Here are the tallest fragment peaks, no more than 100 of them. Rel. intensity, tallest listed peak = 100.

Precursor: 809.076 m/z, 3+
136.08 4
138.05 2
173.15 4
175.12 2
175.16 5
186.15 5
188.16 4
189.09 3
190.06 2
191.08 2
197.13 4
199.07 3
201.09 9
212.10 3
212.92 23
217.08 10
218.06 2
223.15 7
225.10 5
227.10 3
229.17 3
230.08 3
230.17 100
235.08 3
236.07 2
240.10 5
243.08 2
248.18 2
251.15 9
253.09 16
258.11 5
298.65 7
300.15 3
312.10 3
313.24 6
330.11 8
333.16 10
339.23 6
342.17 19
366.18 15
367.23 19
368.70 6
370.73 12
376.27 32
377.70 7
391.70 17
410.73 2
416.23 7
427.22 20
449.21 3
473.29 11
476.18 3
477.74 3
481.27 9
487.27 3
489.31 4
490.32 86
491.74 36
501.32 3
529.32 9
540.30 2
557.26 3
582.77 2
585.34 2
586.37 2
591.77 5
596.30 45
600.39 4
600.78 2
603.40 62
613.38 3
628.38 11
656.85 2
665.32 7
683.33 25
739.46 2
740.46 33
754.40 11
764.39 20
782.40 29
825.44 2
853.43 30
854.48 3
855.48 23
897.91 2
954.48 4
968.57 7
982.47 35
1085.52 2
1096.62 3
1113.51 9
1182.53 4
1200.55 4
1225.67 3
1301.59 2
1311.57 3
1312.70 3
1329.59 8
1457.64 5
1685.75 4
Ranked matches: {"[TMT6plex]-H[Oxidation]NDAVAEMSEQIDHLNK[TMT6plex]": "firm, 99%"}
PTMs: a TMT 6/10/11-plex tag on the N-terminus, oxidation on H1 and a TMT 6/10/11-plex tag on K17 | Molecular formula: C96[13C]8H167N27[15N]2O35S | Bonds covered: 13 of 16 | Precursor neutral mass: 2424.206 Da
Fragment matches: 376.27: y1+ | 490.32: y2+ | 603.40: y3+ | 740.46: y4+ | 370.73: y4++ | 855.48: y5+ | 968.57: y6+ | 1096.62: y7+ | 1225.67: y8+ | 1312.70: y9+ | 656.85: y9++ | 683.33: b4+ | 342.17: b4++ | 782.40: b5+ | 391.70: b5++ | 853.43: b6+ | 427.22: b6++ | 982.47: b7+ | 491.74: b7++ | 1113.51: b8+ | 557.26: b8++ | 1200.55: b9+ | 600.78: b9++ | 1329.59: b10+ | 1457.64: b11+ | 1685.75: b13+ | 473.29: y2-NH3+ | 586.37: y3-NH3+ | 540.30: y7-NH3++ | 665.32: b4-H2O+ | 333.16: b4-H2O++ | 764.39: b5-H2O+ | 1182.53: b9-H2O+ | 591.77: b9-H2O++ | 1311.57: b10-H2O+ | 754.40: a5+ | 825.44: a6+ | 954.48: a7+ | 1085.52: a8+ | 1301.59: a10+ | 189.09: int(SE-CO) | 199.07: int(SE-H2O) | 201.09: int(AE) | 217.08: int(SE) | 223.15: int(HL-CO) | 225.10: int(DH-CO) | 230.08: int(ND) | 240.10: int(EQ-H2O) | 251.15: int(HL) | 253.09: int(DH) | 258.11: int(EQ) | 300.15: int(VAE) | 366.18: int(IDH) | 476.18: int(MSEQ) | 230.17: tag ion

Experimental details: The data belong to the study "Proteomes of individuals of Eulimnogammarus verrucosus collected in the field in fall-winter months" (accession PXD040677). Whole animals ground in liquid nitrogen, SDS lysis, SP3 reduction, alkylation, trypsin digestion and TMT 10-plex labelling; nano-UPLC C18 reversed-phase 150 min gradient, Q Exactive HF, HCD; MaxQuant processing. Sample conditions: organism: Eulimnogammarus verrucosus; material: whole body; setting: lake littoral, field collected. enzyme=trypsin. Acquired on Q Exactive HF. The peak lists were processed by MaxQuant, which moves fragments of known charge to their 1+ m/z.